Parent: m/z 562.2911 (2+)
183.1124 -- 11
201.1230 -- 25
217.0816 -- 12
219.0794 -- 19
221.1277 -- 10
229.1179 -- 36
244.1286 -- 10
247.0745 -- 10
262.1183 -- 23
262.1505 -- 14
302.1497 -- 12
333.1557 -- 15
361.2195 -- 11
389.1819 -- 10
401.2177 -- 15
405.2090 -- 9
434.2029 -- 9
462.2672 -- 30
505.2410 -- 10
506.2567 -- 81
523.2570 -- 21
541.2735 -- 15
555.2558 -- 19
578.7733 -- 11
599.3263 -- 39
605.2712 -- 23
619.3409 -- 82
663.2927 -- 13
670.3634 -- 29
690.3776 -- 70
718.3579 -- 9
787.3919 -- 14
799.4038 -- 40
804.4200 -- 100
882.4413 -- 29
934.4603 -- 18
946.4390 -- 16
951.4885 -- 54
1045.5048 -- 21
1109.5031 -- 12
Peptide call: ATFNAITTER
Match confidence: secure, 99%
PTMs: none
Formula: C48H78N14O17
Mass error: +0.6 ppm
Explained intensity: 49%
Cleavages seen: 6 of 9
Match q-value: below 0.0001
Source protein: magnesium chelatase (CT1955, H2VFJ5)
Protein positions: 510-519
Organism: Chlorobaculum tepidum
Order taken from the database: A1-T2, T8-R10
Ion assignments: 262.1183 int FN, 302.1497 b3-H2O, 333.1557 int FNA, 405.2090 y3, 434.2029 b4, 505.2410 b5, 506.2567 y4, 619.3409 y5, 690.3776 y6, 787.3919 y7-NH3, 804.4200 y7, 934.4603 y8-NH3, 951.4885 y8
Likely also present: IDMSEYM(ox)EAHTVSR, 3+, precursor 562.25. Ions: 229.1179 b2, 262.1505 y2, 361.2195 y3, 462.2672 y4, 599.3263 y5, 670.3634 y6, 799.4038 y7, 946.4390 y8, 1109.5031 y9

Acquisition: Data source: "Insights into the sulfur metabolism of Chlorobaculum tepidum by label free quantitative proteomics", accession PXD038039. The analysed material came from Chlorobaculum tepidum TLS. Sample conditions: material: whole cell lysate; time: 40 hours post incubation. Peptides were generated by digestion with trypsin. Precursors were fragmented using HCD.